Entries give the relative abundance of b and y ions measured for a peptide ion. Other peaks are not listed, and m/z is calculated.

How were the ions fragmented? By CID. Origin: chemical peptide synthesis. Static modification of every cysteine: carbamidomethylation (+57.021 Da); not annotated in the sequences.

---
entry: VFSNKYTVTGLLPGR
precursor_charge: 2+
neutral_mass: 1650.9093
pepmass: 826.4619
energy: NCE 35
MZ: [232.1404, 247.1441, 329.1932, 334.1761, 357.2189, 442.2773, 448.2191, 457.2769, 470.2504, 549.2849, 555.3613, 576.3140, 602.8561, 612.3828, 659.8775, 662.3690, 703.3936, 710.8954, 713.4304, 739.3774, 739.4061, 776.9277, 812.4988, 840.4250, 913.5466, 939.4935, 1040.5411, 1076.6099, 1097.5626, 1204.7048, 1210.6466, 1318.7478, 1323.7307, 1405.7798, 1420.7834, 1477.8049, 1552.8481]
height: [1, 2, 42, 2, 2, 30, 4, 1, 1, 2, 7, 13, 2, 29, 4, 5, 30, 3, 58, 30, 30, 12, 30, 7, 72, 16, 10, 100, 3, 12, 17, 2, 33, 6, 1, 2, 1]
annotation: ["y2", "b2", "y3", "b3", "y7(2+)", "y4", "b4", "y9(2+)", "b8(2+)", "b10(2+)", "y5", "b5", "y11(2+)", "y6", "y12(2+)", "b12(2+)", "y13(2+)", "b13(2+)", "y7", "b6", "b14(2+)", "y14(2+)", "y8", "b7", "y9", "b8", "b9", "y10", "b10", "y11", "b11", "y12", "b12", "y13", "b13", "b14", "y14"]

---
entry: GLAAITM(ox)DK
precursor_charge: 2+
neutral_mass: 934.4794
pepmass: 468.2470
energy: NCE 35
MZ: [147.1128, 171.1128, 242.1499, 262.1397, 312.1571, 313.1870, 347.6756, 383.1942, 409.1751, 426.2711, 439.7362, 510.2228, 527.3188, 623.3069, 674.3542, 694.3440, 765.3811, 789.3811]
height: [1, 21, 30, 7, 2, 40, 1, 41, 20, 62, 4, 100, 16, 77, 7, 52, 62, 4]
annotation: ["y1", "b2", "b3", "y2", "y5(2+)", "b4", "y6(2+)", "y7(2+)", "y3", "b5", "y8(2+)", "y4", "b6", "y5", "b7", "y6", "y7", "b8"]

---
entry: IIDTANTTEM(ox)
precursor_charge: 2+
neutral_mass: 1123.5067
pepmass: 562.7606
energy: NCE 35
MZ: [166.0532, 227.1754, 295.0958, 342.2024, 396.1435, 443.2500, 497.1912, 514.2871, 611.2341, 628.3301, 682.2712, 729.3777, 783.3189, 830.4254, 898.3458, 959.4680, 1011.4299]
height: [16, 3, 10, 6, 100, 7, 63, 26, 31, 56, 7, 53, 7, 8, 5, 45, 1]
annotation: ["y1", "b2", "y2", "b3", "y3", "b4", "y4", "b5", "y5", "b6", "y6", "b7", "y7", "b8", "y8", "b9", "y9"]

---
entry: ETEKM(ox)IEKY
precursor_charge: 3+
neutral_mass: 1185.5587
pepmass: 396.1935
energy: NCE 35
MZ: [182.0812, 220.1130, 231.0975, 276.6550, 310.1761, 318.1389, 350.1727, 360.1401, 414.2202, 439.2022, 439.2187, 478.7415, 488.2351, 503.2497, 529.2654, 552.3028, 635.2705, 699.3382, 748.3546, 877.3972]
height: [18, 3, 1, 9, 15, 3, 20, 1, 73, 100, 100, 23, 1, 33, 1, 25, 1, 1, 1, 1]
annotation: ["y1", "y3(2+)", "b2", "y4(2+)", "y2", "b5(2+)", "y5(2+)", "b3", "y6(2+)", "b7(2+)", "y3", "y7(2+)", "b4", "b8(2+)", "y8(2+)", "y4", "b5", "y5", "b6", "b7"]

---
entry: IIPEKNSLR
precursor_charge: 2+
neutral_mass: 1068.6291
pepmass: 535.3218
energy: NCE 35
MZ: [175.1190, 227.1754, 245.1426, 288.2030, 291.1865, 309.1901, 324.2282, 348.2080, 373.7114, 375.2350, 422.2378, 448.2660, 453.2708, 478.7798, 489.2780, 581.3657, 617.3729, 695.4086, 746.4155, 782.4407, 843.4683, 895.5247, 956.5524]
height: [1, 4, 1, 1, 1, 1, 1, 1, 1, 1, 100, 1, 1, 2, 2, 1, 3, 1, 1, 1, 22, 1, 1]
annotation: ["y1", "b2", "y4(2+)", "y2", "b5(2+)", "y5(2+)", "b3", "b6(2+)", "y6(2+)", "y3", "y7(2+)", "b8(2+)", "b4", "y8(2+)", "y4", "b5", "y5", "b6", "y6", "b7", "y7", "b8", "y8"]